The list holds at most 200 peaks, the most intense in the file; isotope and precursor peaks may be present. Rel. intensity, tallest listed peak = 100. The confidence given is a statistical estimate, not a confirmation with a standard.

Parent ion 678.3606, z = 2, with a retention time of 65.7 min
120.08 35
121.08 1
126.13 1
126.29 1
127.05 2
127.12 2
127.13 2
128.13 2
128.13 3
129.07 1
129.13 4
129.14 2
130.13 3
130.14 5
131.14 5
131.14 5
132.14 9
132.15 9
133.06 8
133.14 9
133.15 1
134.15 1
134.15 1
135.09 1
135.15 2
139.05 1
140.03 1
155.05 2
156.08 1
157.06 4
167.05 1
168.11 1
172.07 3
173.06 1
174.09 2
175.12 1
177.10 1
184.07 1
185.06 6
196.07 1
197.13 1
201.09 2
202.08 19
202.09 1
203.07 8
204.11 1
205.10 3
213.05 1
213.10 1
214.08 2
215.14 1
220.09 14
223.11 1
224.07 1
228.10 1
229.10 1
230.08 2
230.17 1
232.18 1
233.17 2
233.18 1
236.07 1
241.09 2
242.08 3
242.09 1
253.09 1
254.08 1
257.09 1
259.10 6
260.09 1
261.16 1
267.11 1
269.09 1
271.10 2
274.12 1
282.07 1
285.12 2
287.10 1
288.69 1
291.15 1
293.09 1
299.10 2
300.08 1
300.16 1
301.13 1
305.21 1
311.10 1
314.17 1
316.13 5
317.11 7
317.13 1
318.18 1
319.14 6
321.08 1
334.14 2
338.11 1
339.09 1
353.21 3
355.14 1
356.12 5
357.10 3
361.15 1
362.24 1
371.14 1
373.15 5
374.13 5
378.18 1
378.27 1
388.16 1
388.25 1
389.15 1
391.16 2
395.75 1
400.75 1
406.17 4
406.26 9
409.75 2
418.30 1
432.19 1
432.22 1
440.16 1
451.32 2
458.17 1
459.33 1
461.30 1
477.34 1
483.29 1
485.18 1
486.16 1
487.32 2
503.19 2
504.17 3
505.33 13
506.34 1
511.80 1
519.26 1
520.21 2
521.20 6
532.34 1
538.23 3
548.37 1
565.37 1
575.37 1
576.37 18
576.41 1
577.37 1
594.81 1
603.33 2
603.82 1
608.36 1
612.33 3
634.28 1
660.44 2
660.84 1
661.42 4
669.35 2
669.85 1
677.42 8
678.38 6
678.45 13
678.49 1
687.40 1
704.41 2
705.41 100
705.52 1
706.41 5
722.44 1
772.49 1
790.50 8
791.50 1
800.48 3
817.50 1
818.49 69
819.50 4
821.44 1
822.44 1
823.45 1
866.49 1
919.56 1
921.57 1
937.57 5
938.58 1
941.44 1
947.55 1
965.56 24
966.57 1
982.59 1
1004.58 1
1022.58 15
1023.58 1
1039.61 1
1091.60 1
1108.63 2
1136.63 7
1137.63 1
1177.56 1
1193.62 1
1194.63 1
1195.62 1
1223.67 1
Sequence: [TMTpro]-TVAEIFGNSN
Reliability: 0.99
Mods: a TMTpro tag on the N-terminus
Elemental formula: C53[13C]7H95N13[15N]2O20
Mass error: +1.0 ppm
Matched intensity: 78%
Backbone bonds with an ion: 9 of 9
Protein: 26S proteasome non-ATPase regulatory subunit 5 (Psmd5, Q8BJY1)
Location: 468-477
Termini: one end was not made by the enzyme
Order not fixed by the main ion series: none
Ions assigned:
220.09 y2
334.14 y3
391.16 y4
538.23 y5
406.26 b1
505.33 b2
576.37 b3
705.41 b4
818.49 b5
965.56 b6
1022.58 b7
1136.63 b8
1223.67 b9
202.08 y2-H2O
203.07 y2-NH3
316.13 y3-H2O
317.11 y3-NH3
373.15 y4-H2O
374.13 y4-NH3
520.21 y5-H2O
521.20 y5-NH3
634.28 y6-NH3
487.32 b2-H2O
687.40 b4-H2O
800.48 b5-H2O
947.55 b6-H2O
1004.58 b7-H2O
378.27 a1
477.34 a2
548.37 a3
677.42 a4
790.50 a5
937.57 a6
1108.63 a8
669.35 precursor-H2O++
172.07 internal-GN
177.10 internal-FG-CO
201.09 internal-AE
205.10 internal-FG
233.17 internal-IF-CO
241.09 internal-GNS-H2O
259.10 internal-GNS
261.16 internal-IF
300.16 internal-VAE
314.17 internal-AEI
318.18 internal-IFG
319.14 internal-FGN
406.17 internal-FGNS
432.22 internal-IFGN
120.08 immonium F
305.21 whole tag
126.13 reporter
127.12 reporter
127.13 reporter
128.13 reporter
128.13 reporter
129.13 reporter
129.14 reporter
130.13 reporter
130.14 reporter
131.14 reporter
131.14 reporter
132.14 reporter
132.15 reporter
133.14 reporter
133.15 reporter
134.15 reporter
134.15 reporter
135.15 reporter
121.08 immonium F isotope
317.13 y3-H2O isotope
506.34 b2 isotope
577.37 b3 isotope
669.85 precursor-H2O++ isotope
706.41 b4 isotope
791.50 a5 isotope
819.50 b5 isotope
938.58 a6 isotope
966.57 b6 isotope
1023.58 b7 isotope
1137.63 b8 isotope

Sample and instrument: Sample from Mus musculus. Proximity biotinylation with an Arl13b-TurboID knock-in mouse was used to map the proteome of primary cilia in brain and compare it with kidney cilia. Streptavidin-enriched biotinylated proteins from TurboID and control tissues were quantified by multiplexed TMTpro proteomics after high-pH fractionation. Experimental condition: extract: streptavidin-enriched biotinylated proteins; fraction: fraction 6. The protein sample was treated with trypsin for digestion. The peptide ions were fragmented by HCD.